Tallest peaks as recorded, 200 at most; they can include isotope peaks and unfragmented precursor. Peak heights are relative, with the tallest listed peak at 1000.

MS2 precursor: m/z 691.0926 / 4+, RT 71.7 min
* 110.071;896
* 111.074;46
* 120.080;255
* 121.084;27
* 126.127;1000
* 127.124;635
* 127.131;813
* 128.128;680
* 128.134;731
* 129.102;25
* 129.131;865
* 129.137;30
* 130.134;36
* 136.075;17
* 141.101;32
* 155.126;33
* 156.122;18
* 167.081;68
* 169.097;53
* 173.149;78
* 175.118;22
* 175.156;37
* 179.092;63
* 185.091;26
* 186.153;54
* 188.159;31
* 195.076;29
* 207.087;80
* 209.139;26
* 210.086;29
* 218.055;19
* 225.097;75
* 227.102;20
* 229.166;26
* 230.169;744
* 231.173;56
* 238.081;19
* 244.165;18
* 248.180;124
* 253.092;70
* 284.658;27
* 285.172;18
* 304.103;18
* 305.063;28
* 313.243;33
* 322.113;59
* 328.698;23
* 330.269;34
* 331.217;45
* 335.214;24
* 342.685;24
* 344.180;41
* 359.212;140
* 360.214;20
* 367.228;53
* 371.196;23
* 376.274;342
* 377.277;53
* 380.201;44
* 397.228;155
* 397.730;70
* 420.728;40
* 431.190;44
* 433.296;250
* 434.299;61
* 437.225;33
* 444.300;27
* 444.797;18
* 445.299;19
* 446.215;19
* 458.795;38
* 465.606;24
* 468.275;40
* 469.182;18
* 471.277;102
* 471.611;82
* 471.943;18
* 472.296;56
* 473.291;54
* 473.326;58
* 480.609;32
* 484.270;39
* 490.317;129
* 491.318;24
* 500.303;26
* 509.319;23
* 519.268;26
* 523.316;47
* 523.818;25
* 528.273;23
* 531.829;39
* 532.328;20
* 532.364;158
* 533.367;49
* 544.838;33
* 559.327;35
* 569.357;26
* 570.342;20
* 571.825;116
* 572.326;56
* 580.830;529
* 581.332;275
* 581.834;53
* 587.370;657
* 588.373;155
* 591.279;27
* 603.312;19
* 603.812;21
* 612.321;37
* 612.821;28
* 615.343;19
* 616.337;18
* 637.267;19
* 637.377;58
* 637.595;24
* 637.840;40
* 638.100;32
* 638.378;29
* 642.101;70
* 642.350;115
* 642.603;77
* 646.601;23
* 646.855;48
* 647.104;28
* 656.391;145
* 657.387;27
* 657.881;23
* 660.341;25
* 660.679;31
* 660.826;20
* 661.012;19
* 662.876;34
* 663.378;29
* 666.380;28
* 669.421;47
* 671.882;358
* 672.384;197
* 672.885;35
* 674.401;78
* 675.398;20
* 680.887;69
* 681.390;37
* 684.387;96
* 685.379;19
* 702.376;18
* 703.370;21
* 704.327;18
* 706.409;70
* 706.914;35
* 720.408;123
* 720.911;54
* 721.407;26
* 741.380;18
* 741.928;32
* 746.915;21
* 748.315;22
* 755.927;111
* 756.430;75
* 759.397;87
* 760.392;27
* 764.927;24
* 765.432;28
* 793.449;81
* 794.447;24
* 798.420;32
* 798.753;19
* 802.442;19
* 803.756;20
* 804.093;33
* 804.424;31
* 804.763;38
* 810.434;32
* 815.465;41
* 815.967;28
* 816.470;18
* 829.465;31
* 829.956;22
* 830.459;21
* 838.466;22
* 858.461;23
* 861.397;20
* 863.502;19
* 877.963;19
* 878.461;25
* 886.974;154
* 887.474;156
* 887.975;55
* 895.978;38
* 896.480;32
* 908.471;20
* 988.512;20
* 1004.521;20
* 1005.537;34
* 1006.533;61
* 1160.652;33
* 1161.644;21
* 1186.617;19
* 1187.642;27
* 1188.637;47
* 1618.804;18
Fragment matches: 376.274 = y1; 490.317 = y2; 587.370 = y3; 446.215 = y5^2+; 359.212 = b1; 472.296 = b2; 559.327 = b3; 458.795 = b4^2+; 523.316 = b5^2+; 1160.652 = b6; 580.830 = b6^2+; 637.377 = b7^2+; 473.291 = y2-NH3; 569.357 = y3-H2O; 570.342 = y3-NH3; 656.391 = y4-H3PO4; 328.698 = y4-H3PO4^2+; 793.449 = y5-H3PO4; 397.228 = y5-H3PO4^2+; 908.471 = y6-H3PO4; 528.273 = y7-H3PO4^2+; 612.321 = y9-H3PO4^2+; 571.825 = b6-H2O^2+; 671.882 = b8-H3PO4^2+; 720.408 = b9-H3PO4^2+; 755.927 = b10-H3PO4^2+; 829.465 = b11-H3PO4^2+; 886.974 = b12-H3PO4^2+; 331.217 = a1; 444.300 = a2; 141.101 = int PA-CO; 169.097 = int PA; 225.097 = int DH-CO; 253.092 = int DH; 305.063 = int HS[Phospho]; 431.190 = int PAFD; 445.299 = int SK[TMT6plex]; 110.071 = imm H; 120.080 = imm F; 230.169 = whole tag; 126.127 = tag reporter; 127.124 = tag reporter; 127.131 = tag reporter; 128.128 = tag reporter; 128.134 = tag reporter; 129.131 = tag reporter; 129.137 = tag reporter; 130.134 = tag reporter; 111.074 = imm H iso1; 121.084 = imm F iso1; 231.173 = whole tag iso1; 360.214 = b1 iso1; 377.277 = y1 iso1; 397.730 = y5-H3PO4^2+ iso1; 491.318 = y2 iso1; 523.818 = b5^2+ iso1; 572.326 = b6-H2O^2+ iso1; 581.332 = b6^2+ iso1; 581.834 = b6^2+ iso2; 588.373 = y3 iso1; 612.821 = y9-H3PO4^2+ iso1; 672.384 = b8-H3PO4^2+ iso1; 672.885 = b8-H3PO4^2+ iso2; 720.911 = b9-H3PO4^2+ iso1; 721.407 = b9-H3PO4^2+ iso2; 756.430 = b10-H3PO4^2+ iso1; 794.447 = y5-H3PO4 iso1; 887.474 = b12-H3PO4^2+ iso1; 887.975 = b12-H3PO4^2+ iso2
ID: [TMT6plex]-ELSK[TMT6plex]EDLS[Phospho]PAFDHS[Phospho]PNK[TMT6plex] (very strong, 99%)
Mods: a TMT 6/10/11-plex tag on the N-terminus, a TMT 6/10/11-plex tag on K4, phosphorylation on S8, phosphorylation on S14 and a TMT 6/10/11-plex tag on K17
Formula: C107[13C]12H190N25[15N]3O42P2
Precursor mass error: +1.1 ppm
Bonds covered: 11 of 16
Measured neutral mass: 2760.341 Da

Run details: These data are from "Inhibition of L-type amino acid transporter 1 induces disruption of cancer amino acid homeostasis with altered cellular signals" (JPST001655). The biological material was derived from Homo sapiens. Experimental condition: material: biliary tract cancer cells; strain: KKU-100; time: 15 min; extract: Fe(III)-IMAC phosphopeptide enrichment. Protease for the digest: trypsin. Instrument: Q Exactive.